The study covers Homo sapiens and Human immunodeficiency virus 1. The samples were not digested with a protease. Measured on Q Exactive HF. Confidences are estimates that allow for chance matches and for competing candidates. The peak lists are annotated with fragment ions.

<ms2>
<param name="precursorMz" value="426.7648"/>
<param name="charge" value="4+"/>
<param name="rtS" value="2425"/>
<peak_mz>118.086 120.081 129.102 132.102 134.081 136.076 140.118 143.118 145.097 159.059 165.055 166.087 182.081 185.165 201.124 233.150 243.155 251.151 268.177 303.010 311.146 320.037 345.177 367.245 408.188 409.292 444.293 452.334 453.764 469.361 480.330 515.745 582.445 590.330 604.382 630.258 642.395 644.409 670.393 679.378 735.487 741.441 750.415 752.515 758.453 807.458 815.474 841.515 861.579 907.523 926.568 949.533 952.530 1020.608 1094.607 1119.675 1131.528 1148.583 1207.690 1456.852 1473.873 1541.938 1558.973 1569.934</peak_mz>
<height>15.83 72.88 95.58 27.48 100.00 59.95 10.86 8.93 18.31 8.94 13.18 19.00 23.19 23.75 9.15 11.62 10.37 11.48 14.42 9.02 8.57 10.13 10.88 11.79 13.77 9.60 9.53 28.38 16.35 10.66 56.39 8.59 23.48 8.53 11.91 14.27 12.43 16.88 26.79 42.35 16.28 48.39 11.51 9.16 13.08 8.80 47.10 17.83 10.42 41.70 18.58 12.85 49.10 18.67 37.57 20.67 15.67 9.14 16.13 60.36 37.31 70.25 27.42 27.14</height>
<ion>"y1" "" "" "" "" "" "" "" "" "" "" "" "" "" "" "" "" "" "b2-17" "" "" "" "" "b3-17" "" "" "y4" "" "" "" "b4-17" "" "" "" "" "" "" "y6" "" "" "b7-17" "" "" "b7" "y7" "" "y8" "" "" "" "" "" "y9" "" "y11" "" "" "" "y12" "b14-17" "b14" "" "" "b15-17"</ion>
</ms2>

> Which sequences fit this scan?
KRVLIAAHGNSLRGIV, 0.99

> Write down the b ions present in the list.
b7 and b14.

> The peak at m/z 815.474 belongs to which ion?
The ion observed at m/z 815.474 is y8. It represents the last 8 residues (GNSLRGIV), charge 1+.